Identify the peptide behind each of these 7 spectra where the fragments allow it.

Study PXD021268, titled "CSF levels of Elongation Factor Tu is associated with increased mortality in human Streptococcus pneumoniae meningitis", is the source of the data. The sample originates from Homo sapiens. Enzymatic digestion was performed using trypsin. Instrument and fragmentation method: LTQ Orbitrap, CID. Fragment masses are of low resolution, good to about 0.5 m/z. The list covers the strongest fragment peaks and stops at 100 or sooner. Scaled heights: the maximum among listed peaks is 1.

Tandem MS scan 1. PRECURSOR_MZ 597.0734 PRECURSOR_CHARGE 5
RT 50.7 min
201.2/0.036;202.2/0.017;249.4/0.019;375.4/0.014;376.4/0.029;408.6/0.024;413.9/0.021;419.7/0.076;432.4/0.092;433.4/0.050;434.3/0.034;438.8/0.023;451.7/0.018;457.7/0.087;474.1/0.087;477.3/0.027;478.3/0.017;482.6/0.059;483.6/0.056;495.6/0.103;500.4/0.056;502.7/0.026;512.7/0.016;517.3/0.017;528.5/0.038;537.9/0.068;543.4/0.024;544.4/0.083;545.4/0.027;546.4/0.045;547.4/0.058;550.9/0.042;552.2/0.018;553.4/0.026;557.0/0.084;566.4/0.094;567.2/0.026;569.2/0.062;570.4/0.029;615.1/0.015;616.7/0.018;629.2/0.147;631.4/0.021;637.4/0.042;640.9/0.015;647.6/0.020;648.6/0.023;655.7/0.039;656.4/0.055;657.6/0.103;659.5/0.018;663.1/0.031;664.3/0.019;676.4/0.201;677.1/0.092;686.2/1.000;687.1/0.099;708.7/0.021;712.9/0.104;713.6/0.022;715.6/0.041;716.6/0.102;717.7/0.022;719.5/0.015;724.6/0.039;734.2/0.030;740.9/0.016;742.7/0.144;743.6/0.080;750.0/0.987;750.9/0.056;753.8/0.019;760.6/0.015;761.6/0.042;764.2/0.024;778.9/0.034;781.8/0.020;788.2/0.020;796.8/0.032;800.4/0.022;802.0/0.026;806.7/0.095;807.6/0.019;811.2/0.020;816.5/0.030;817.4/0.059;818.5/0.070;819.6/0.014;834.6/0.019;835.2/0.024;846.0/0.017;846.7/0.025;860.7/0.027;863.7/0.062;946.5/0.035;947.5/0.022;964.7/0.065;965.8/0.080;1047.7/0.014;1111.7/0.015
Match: YGPPC(+57.02)PSC(+57.02)PAPEFLGGPSVFLFPPKPK plus a calcium ion in place of two protons (+37.947 Da), site not determined [toss-up]
Ion assignments: y13+++ (457.7), y14+++ (495.6), y15+++ or b10++ (544.4), y5 (566.4), y5 isotope (567.2), y11++ (629.2), y12++ (657.6), b12++ (676.4), y13-H2O++ (677.1), y13++ (686.2), y6 (713.6), y14++ (742.7), b13++ (750.0), b14++ (806.7)

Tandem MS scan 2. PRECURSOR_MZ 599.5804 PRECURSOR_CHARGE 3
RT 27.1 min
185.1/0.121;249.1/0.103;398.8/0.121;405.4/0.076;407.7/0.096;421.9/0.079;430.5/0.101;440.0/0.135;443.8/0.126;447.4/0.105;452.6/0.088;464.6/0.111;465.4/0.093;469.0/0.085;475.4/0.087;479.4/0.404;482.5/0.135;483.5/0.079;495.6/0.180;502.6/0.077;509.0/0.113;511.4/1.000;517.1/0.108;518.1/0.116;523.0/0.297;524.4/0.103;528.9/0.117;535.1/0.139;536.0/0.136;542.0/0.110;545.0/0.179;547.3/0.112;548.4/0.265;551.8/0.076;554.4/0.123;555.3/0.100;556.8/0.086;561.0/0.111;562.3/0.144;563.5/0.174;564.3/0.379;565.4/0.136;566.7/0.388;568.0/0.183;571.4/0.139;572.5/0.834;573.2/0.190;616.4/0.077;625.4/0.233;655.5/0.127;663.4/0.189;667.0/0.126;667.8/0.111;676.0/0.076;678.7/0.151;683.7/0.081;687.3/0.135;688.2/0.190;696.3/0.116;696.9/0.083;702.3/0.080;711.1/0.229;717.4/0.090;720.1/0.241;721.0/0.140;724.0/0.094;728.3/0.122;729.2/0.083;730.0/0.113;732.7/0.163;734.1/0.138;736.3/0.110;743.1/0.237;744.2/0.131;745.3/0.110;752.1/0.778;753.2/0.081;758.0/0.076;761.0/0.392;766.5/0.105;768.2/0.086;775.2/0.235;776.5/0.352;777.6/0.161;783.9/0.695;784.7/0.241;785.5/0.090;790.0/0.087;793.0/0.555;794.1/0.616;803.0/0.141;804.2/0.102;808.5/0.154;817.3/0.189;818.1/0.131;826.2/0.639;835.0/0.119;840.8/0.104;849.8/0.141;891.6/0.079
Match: VIEHIM(+15.99)EDLDTNADK plus a calcium ion in place of two protons (+37.947 Da), site not determined [very likely]
Ion assignments: y4 (447.4), b4 (479.4), b8++ (511.4), y5 (548.4), y14+++ (566.7), b9++ (568.0), b10-H2O++ (616.4), b10++ (625.4), y6 (663.4), b11++ (676.0), y7 (776.5), y7 isotope (777.6), y13++ (793.0), b14++ (826.2), y8 (891.6)

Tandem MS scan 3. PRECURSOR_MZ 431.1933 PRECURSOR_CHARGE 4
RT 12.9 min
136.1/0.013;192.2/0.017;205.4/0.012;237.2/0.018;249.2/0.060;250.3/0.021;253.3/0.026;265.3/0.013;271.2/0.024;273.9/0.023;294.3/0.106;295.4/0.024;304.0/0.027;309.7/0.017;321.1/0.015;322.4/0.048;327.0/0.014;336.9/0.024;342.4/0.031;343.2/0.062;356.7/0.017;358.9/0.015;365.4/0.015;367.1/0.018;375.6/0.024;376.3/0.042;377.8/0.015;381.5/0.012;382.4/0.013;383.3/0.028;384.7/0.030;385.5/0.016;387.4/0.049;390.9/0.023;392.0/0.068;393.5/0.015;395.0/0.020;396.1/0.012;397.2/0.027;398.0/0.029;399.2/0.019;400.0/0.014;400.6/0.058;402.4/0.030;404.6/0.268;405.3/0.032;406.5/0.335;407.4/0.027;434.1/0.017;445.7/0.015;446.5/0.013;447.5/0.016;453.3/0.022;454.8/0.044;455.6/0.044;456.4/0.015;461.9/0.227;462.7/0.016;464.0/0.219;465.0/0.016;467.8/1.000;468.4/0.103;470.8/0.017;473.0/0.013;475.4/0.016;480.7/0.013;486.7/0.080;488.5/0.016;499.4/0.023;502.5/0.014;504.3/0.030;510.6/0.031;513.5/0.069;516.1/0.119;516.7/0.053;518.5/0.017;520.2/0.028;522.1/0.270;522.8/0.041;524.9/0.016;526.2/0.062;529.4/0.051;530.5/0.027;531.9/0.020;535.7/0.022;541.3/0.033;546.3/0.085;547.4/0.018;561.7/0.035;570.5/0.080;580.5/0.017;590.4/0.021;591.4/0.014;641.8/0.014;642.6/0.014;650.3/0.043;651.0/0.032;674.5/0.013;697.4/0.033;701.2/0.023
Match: (+57.02)-TYTC(+57.02)NVDHKPSNTK [likely]
Ion assignments: a2 (294.3), y7++ (406.5), y12-H2O+++ or y12-NH3+++ (461.9), y8++ (464.0), y12+++ (467.8), y13+++ (522.1), y5 (546.3), y5 isotope (547.4)

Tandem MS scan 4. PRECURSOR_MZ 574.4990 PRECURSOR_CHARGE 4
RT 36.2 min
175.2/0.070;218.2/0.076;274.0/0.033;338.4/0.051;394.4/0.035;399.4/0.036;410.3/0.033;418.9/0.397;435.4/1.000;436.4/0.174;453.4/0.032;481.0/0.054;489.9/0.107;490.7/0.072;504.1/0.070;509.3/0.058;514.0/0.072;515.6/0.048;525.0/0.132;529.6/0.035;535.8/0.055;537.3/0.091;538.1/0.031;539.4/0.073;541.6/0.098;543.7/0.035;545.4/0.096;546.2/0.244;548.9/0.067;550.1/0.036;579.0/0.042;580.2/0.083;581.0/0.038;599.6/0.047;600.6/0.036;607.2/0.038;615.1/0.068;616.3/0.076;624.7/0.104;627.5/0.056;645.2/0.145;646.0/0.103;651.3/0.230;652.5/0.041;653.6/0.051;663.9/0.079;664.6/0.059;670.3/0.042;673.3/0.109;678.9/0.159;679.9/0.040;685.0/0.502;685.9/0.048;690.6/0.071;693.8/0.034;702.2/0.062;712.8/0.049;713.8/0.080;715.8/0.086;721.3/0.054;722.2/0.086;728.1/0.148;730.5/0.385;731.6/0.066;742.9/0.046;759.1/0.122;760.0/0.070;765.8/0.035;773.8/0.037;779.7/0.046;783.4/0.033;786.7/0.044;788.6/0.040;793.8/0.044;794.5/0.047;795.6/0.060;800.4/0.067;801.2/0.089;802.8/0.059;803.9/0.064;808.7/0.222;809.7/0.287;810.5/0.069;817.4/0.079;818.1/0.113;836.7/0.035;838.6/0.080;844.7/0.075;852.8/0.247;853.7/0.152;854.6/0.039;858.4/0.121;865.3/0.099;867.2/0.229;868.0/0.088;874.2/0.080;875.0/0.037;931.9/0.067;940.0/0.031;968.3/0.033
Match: no reliable match

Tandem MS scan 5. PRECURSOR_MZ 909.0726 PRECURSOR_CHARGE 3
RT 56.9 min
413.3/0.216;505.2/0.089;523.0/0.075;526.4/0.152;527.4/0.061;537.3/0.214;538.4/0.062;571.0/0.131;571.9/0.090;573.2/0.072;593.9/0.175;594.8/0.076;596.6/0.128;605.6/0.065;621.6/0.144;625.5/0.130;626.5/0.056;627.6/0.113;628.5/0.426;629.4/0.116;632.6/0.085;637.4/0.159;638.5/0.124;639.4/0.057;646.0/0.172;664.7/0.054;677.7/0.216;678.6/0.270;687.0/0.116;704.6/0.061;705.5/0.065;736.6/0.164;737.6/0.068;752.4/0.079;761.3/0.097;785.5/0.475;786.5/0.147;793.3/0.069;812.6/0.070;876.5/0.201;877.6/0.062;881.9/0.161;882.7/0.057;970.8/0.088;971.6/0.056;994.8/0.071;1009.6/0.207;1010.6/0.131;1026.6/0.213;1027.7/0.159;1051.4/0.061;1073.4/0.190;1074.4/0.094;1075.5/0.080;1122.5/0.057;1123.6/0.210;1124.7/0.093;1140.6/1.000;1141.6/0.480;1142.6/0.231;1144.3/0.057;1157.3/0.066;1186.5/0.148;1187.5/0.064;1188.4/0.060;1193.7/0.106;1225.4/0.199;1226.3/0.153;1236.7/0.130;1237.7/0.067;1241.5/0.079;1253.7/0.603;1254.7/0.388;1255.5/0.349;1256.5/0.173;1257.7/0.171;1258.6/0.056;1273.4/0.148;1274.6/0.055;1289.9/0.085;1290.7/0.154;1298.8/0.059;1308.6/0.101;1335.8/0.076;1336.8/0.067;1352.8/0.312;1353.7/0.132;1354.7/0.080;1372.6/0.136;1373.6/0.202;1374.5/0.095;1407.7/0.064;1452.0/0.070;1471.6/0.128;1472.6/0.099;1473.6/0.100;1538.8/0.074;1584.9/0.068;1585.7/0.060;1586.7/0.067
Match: no confident match

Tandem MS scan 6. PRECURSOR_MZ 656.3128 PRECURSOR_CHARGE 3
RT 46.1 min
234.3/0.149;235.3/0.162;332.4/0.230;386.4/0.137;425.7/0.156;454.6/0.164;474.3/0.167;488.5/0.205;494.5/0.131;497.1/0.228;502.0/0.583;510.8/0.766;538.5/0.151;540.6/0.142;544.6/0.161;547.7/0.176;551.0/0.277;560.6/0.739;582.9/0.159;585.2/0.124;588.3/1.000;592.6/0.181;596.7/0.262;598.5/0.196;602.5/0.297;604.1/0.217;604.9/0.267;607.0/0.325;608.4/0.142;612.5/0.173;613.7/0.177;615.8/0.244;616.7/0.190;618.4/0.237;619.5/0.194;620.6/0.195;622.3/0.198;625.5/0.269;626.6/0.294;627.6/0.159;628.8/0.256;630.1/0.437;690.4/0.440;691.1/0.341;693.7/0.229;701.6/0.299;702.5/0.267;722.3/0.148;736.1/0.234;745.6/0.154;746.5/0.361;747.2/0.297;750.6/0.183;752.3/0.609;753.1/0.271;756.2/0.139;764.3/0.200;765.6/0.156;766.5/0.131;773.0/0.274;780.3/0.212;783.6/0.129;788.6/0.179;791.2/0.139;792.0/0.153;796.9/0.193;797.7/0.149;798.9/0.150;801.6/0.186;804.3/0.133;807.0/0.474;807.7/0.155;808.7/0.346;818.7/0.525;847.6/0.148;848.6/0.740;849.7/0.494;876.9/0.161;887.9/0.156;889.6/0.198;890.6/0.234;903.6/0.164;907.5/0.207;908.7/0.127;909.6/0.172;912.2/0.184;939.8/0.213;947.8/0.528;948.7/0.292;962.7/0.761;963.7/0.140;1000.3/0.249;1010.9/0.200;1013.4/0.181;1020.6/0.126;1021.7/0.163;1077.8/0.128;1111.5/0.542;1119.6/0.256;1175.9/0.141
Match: (+57.02)-AQGFTEDTIVFLPQTDK [long shot]; AQGFTE(+57.02)DTIVFLPQTDK [long shot]
These differ only in where the modification sits.
Ion assignments for the leading candidate: b8++ (454.6), y8++ or y4-NH3 (474.3), b9-H2O++ (502.0), b9++ (510.8), b10++ (560.6), y5 (588.3), b12++ (690.4), y6 (701.6), y7 (848.6), y7 isotope (849.7), b8 (907.5), y8 (947.8), y8 isotope (948.7), b9 (1020.6), b10 (1119.6)

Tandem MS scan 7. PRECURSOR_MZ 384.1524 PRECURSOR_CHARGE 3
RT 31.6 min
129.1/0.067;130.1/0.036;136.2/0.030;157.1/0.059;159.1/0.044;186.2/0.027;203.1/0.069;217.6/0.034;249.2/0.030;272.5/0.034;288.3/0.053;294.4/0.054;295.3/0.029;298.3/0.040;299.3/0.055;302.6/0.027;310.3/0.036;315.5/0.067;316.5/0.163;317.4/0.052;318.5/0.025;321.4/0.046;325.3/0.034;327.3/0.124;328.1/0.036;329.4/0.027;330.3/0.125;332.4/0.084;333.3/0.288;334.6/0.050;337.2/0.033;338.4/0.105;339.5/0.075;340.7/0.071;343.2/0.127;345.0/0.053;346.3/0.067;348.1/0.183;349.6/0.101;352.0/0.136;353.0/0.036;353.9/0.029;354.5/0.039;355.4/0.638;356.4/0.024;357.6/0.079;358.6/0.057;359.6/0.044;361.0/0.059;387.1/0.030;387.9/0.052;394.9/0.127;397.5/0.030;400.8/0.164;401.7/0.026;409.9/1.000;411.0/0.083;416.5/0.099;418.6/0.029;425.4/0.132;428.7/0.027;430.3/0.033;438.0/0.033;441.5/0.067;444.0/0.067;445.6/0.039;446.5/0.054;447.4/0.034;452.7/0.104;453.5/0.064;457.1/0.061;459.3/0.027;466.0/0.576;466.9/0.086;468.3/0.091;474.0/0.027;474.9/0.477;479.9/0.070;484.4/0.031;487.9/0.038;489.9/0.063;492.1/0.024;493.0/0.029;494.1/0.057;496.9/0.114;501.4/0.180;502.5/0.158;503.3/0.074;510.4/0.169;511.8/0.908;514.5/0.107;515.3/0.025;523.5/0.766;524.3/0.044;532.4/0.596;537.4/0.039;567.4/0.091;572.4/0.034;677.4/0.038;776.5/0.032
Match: SDVVYTDWK, carrying a calcium ion in place of two protons (+37.947 Da) at an undetermined site [very likely]
Ion assignments: imm. W (159.1), b2 (203.1), y2 or b6++ (333.3), b7-H2O++ (400.8), b7++ (409.9), y6++ (425.4), y7++ (474.9), y8-H2O++ (523.5), y8++ (532.4)